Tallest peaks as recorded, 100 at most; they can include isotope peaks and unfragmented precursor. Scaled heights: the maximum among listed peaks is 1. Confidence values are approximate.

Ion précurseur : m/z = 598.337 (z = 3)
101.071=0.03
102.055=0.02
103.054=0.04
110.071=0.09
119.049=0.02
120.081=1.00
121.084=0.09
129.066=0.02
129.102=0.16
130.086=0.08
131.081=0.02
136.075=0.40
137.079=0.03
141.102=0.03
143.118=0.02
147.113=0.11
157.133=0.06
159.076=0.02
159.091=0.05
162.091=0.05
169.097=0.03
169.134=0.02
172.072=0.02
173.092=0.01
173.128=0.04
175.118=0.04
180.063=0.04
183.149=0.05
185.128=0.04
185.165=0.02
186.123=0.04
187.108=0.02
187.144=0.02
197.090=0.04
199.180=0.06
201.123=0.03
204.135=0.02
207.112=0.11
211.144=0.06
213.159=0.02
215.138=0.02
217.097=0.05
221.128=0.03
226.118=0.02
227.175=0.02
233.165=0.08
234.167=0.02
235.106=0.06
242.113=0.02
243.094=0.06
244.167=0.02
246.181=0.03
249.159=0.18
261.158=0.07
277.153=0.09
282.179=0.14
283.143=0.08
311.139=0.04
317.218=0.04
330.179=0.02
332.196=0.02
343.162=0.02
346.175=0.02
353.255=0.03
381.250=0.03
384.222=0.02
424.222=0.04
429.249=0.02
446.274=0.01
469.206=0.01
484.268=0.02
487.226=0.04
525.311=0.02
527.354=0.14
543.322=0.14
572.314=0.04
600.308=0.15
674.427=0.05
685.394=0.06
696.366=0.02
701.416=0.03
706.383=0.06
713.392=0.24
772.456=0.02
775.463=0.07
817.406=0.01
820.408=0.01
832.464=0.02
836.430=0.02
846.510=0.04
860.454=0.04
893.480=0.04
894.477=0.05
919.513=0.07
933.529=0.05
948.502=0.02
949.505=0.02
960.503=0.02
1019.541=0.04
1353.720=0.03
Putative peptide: DRQSLLFSATFPLAVK
Conf.: firm, 99%
Modified residues: none | Molecular formula: C83H133N21O23 | Intensity explained: 45% | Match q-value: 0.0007
Marked peaks: 101.071 = immonium Q, 120.081 = immonium F, 121.084 = immonium F isotope, 129.102 = y1-H2O, 130.086 = y1-NH3, 147.113 = y1, 246.181 = y2, 282.179 = internal PLA, 317.218 = y3, 346.175 = internal TFP, 381.250 = internal PLAV, 429.249 = internal FPLA, 487.226 = b4, 527.354 = y5, 572.314 = a5, 600.308 = b5, 674.427 = y6, 685.394 = a6, 696.366 = b6-NH3, 713.392 = b6, 775.463 = y7, 832.464 = a7, 846.510 = y8, 860.454 = b7, 933.529 = y9

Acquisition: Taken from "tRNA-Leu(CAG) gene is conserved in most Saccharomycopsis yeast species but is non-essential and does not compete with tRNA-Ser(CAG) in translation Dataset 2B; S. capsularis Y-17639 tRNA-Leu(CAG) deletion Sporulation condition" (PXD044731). The sample derives from Saccharomycopsis capsularis. Cells scraped from YM agar after 24 days; Preomics iST lysis, LysC/trypsin digestion, optional iST fractionation; C18 nanoLC (60 or 180 min gradient) on Q Exactive, data-dependent top-12 HCD. Sample details: strain: NRRL Y-17639; genotype: tRNA-Leu(CAG) deletion; material: cells; treatment: sporulation condition; medium: YM agar; time: 24 days at 25 °C. The proteins were cleaved with trypsin. The instrument used was Q Exactive. These are deconvoluted peaks, so an ion of higher charge, the precursor included, can appear at its 1+ m/z.